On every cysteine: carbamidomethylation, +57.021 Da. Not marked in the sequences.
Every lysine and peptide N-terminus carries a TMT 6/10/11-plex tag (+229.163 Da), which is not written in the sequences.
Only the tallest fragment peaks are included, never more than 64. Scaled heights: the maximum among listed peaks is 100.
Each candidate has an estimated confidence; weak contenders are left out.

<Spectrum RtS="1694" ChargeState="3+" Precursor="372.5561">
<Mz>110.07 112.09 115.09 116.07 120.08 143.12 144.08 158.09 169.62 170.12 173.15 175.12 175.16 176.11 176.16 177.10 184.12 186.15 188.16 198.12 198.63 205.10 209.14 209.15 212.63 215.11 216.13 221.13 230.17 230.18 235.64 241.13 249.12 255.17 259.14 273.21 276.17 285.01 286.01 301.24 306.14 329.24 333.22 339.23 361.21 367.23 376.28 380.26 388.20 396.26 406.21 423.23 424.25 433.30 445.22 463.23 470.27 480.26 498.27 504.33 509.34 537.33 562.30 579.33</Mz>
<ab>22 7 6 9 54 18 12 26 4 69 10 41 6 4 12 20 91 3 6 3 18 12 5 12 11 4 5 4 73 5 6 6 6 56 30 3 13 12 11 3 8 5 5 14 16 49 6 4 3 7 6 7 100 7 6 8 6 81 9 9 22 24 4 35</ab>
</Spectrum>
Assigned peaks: 175.12 (y1 +R); 276.17 (y2 +T); 423.23 (y3 +F); 480.26 (y4 +G); 579.33 (y5 +V); 367.23 (b1 +H); 184.12 (b1^2); 424.25 (b2 +G); 212.63 (b2^2); 537.33 (b3 +I); 158.09 (y1-17); 259.14 (y2-17); 406.21 (y3-17); 463.23 (y4-17); 562.30 (y5-17); 339.23 (a1); 396.26 (a2); 509.34 (a3); 177.10 (internal GF-28); 205.10 (internal GF); 221.13 (internal FT-28); 249.12 (internal FT); 306.14 (internal GFT); 110.07 (imm(H)); 112.09 (imm(R-17)); 120.08 (imm(F)); 230.17 (whole tag)
Proposed peptide: HGIVGFTR
Assignment confidence: 99%
Molecular formula: C48[13C]4H83N14[15N]O12
Monoisotopic mass: 1114.6450 Da
Error: +1.3 ppm
Matched intensity: 67%
Bond coverage: 7 of 7
Protein match: 15-hydroxyprostaglandin dehydrogenase [NAD(+)] (HPGD, P15428)
Position in protein: 156-163
Species: Homo sapiens
Residues whose order the peaks leave open: none

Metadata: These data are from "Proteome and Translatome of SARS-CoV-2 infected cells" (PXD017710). The biological source of the sample is Homo sapiens. Experimental condition: run type: fraction series; material: cells; fraction: 7. Digestion: trypsin. Fragmentation by HCD; spectra measured on Q Exactive HF.